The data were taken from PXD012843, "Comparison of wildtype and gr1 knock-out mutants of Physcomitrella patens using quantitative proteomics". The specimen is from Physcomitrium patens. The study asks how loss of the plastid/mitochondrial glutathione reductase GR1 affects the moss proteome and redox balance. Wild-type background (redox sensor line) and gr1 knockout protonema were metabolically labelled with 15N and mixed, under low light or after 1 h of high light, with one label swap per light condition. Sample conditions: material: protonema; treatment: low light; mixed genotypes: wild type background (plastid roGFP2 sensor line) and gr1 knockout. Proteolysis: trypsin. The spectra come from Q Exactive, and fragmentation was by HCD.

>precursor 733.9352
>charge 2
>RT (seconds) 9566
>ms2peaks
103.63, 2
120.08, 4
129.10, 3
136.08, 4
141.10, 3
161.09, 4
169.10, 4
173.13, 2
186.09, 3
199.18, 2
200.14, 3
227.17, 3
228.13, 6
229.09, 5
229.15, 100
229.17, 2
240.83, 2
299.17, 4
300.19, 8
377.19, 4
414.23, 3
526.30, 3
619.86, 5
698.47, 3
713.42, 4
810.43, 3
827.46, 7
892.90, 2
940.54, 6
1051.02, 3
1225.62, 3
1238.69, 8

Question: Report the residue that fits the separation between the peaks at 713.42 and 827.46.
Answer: Peak-to-peak difference 114.04; matches asparagine (N), residue mass 114.04.

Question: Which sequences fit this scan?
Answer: KETQLINIINAPL, 0.99

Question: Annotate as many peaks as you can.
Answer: int. AP-CO 141.10; int. AP 169.10; int. NA 186.09; int. LI-CO 199.18; int. IN-CO 200.14; int. LI 227.17; int. IN 228.13; y2 229.15; int. INA 299.17; y3 300.19; y4 414.23; b11^2 619.86; b6 713.42; b7-NH3 810.43; b7 827.46; b8 940.54; b11 1238.69

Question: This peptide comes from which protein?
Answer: Uncharacterized protein (LOC112291799, A0A2K1JIX3), residues 47 to 59.